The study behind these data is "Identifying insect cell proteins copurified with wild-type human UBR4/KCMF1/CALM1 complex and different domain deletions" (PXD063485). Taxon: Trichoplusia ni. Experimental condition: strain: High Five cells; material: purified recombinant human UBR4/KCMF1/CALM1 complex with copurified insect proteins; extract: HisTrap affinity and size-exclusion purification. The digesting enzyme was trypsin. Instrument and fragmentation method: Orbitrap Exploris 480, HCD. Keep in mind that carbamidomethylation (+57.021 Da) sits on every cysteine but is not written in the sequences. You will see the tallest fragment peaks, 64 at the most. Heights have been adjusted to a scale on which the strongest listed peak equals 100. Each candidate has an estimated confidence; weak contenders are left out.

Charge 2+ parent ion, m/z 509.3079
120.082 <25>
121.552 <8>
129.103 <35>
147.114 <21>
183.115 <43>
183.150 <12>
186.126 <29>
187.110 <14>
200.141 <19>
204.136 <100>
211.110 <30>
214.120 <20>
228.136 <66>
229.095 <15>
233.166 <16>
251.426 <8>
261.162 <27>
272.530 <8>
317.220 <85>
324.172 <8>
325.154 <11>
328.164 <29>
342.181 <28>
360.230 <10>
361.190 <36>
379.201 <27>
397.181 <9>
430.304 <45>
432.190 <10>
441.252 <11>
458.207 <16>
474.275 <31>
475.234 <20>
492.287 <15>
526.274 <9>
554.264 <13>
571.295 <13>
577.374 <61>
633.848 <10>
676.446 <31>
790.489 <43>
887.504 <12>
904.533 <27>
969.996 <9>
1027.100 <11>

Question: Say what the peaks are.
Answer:
120.082 imm(F)
129.103 y(1)-H2O
147.114 y(1)
186.126 y(2)-H2O
187.110 y(2)-NH3
200.141 a(2)
204.136 y(2)
211.110 b(2)-NH3
214.120 internal-NV
228.136 b(2)
229.095 internal-NN
233.166 internal-FI-CO
261.162 internal-FI
317.220 y(3)
324.172 b(3)-H2O
325.154 b(3)-NH3
328.164 internal-NNV
342.181 b(3)
360.230 internal-VFI
361.190 internal-NVF
430.304 y(4)
441.252 b(4)
474.275 internal-NVFI
475.234 internal-NNVF
571.295 b(5)-NH3
577.374 y(5)
676.446 y(6)
790.489 y(7)
887.504 y(8)-NH3
904.533 y(8)

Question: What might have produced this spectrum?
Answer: LNNVFIIGK (99%)

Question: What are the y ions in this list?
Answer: y1, y2, y3, y4, y5, y6, y7 and y8.